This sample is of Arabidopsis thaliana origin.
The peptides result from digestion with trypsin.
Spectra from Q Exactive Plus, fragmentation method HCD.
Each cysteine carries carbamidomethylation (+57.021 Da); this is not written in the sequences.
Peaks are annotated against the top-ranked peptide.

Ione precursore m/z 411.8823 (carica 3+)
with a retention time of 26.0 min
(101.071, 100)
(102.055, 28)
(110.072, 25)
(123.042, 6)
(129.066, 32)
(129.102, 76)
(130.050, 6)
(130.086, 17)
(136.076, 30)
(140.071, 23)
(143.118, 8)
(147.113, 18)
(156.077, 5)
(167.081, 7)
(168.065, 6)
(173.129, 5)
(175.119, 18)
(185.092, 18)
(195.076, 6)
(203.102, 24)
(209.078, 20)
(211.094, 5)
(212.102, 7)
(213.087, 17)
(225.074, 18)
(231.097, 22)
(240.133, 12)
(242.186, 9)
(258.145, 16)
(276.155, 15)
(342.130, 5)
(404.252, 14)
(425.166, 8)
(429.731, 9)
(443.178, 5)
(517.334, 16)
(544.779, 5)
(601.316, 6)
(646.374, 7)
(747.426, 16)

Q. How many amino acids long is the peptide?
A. Residue count: 11.

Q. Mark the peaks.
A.
y1 147.11
y2 276.16
y3 404.25
y4 517.33
y5 646.37
y6 747.43
b2 129.07
y1-H2O 129.10
y1-NH3 130.09
y2-H2O 258.15
y7-H2O++ 429.73
y9-NH3++ 544.78
a2 101.07
E immonium 102.06

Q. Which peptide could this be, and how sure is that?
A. {"GAQTETELKEK": "99%"}

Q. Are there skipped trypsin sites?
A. missed=1; after K9.

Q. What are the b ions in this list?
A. b2.